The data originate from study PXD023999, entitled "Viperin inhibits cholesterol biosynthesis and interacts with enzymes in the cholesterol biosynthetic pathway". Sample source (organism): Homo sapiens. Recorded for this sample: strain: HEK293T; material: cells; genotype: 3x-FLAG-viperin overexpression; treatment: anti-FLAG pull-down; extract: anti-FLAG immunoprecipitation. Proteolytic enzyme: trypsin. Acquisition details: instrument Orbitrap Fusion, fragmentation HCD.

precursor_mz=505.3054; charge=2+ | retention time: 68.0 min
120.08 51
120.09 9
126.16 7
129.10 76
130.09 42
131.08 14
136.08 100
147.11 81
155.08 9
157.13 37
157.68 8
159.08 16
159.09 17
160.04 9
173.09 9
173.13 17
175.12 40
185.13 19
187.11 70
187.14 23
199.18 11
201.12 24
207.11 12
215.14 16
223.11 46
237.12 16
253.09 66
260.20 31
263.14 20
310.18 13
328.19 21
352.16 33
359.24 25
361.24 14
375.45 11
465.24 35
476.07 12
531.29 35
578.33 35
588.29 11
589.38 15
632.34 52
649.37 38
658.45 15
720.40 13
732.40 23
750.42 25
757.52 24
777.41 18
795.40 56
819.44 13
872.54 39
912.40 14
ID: HDVLLATLK, 99%
Molecular formula: C46H80N12O13; Calculated monoisotopic mass: 1008.5968 Da; Error: -0.5 ppm; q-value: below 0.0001; Protein's organism: Homo sapiens; Order not shown by the fragments: none
Peak assignments:
120.08 51 none
120.09 9 none
126.16 7 none
129.10 76 y1-H2O
130.09 42 y1-NH3
131.08 14 none
136.08 100 none
147.11 81 y1
155.08 9 none
157.13 37 none
157.68 8 none
159.08 16 none
159.09 17 none
160.04 9 none
173.09 9 none
173.13 17 none
175.12 40 none
185.13 19 none
187.11 70 none
187.14 23 none
199.18 11 none
201.12 24 none
207.11 12 none
215.14 16 none
223.11 46 none
237.12 16 none
253.09 66 b2
260.20 31 y2
263.14 20 none
310.18 13 none
328.19 21 int. DVL
352.16 33 b3
359.24 25 none
361.24 14 y3
375.45 11 none
465.24 35 b4
476.07 12 none
531.29 35 none
578.33 35 b5
588.29 11 none
589.38 15 none
632.34 52 none
649.37 38 b6
658.45 15 y6
720.40 13 none
732.40 23 b7-H2O
750.42 25 b7
757.52 24 y7
777.41 18 none
795.40 56 none
819.44 13 none
872.54 39 y8
912.40 14 none